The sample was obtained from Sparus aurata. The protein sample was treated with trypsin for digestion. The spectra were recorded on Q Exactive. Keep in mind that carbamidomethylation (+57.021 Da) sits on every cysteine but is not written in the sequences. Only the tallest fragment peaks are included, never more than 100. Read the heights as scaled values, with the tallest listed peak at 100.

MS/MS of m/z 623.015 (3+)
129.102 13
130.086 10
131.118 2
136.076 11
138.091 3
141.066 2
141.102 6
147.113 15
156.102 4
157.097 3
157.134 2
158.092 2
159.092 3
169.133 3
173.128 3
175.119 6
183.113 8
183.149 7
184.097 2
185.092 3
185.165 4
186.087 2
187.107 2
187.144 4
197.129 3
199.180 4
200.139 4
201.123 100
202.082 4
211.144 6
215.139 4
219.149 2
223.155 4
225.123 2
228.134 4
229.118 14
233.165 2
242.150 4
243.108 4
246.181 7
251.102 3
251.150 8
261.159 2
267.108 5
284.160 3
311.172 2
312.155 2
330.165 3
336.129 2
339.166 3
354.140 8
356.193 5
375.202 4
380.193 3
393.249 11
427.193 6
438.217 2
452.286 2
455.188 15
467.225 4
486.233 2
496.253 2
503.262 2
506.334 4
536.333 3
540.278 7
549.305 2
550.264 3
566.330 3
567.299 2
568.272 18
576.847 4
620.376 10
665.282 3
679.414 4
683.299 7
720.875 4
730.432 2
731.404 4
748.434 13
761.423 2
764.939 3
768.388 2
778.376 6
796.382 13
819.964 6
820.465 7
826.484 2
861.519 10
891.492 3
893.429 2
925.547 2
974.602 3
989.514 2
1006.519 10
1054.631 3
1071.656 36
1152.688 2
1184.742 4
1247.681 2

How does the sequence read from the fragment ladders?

Precursor neutral mass is 1866.023 Da (m/z 623.015, charge state 3+).

Stepping through the y ions from the C-terminus, beginning from water plus a proton (19.018):
y1 147.113: +128.095 = K
y2 246.181: +99.068 = V
y3 393.249: +147.068 = F
y4 506.334: +113.085 = L/I
y5 620.376: +114.042 = N
y6 748.434: +128.058 = Q
y7 861.519: +113.085 = L/I
y8 974.602: +113.083 = L/I
y9 1071.656: +97.054 = P
y10 1184.742: +113.086 = L/I
Last y ion to whole peptide (MH+): 682.29 = unidentified residues

Here is the b series, read from the N-terminus and starting from a proton (1.007):
b2 229.118: +228.111 = a gap that fits D + L/I, or E + V, or M + P (order open)
b3 330.165: +101.047 = T
b? 683.299: +353.134 = unidentified residues
b? 796.382: +113.083 = L/I
b? 893.429: +97.047 = P
b? 1006.519: +113.090 = L/I

These singly charged ions give only part of the sequence: [228.111]T[353.134]LPLLQNLFVK. Any L could be I.

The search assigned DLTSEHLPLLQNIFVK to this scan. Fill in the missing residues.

228.111: DL, 228.111 by calculation
353.134: SEH, 353.134 by calculation
Peptide mass: 1866.025 Da (calculated).

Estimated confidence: 99%
Fragment ions:
y(1)-H2O	129.10
y(1)-NH3	130.09
y(1)	147.11
internal LP-CO	183.15
internal LT-CO	187.14
y(3)²⁺	197.13
internal NI-CO	200.14
a(2)	201.12
internal LP	211.14
internal LT	215.14
internal HL-CO	223.16
internal NI	228.13
b(2)	229.12
internal IF-CO	233.17
internal LQ	242.15
internal QN	243.11
y(2)	246.18
internal HL	251.15
internal IF	261.16
internal EH	267.11
b(3)-H2O	312.16
b(3)	330.17
internal SEH-H2O	336.13
internal SEH	354.14
internal LQN	356.19
internal NIF	375.20
internal EHL	380.19
y(3)	393.25
b(8)-H2O²⁺	438.22
internal PLLQ	452.29
internal TSEH	455.19
internal SEHL	467.23
internal QNIF	503.26
y(4)	506.33
y(9)²⁺	536.33
internal PLLQN	566.33
y(5)	620.38
internal PLLQNI	679.41
b(6)	683.30
y(6)-NH3	731.40
y(6)	748.43
a(7)	768.39
b(7)-H2O	778.38
b(7)	796.38
y(14)²⁺	819.96
y(14)²⁺ 13C	820.47
y(7)	861.52
b(8)	893.43
y(8)	974.60
b(9)	1006.52
y(9)-NH3	1054.63
y(9)	1071.66
y(10)	1184.74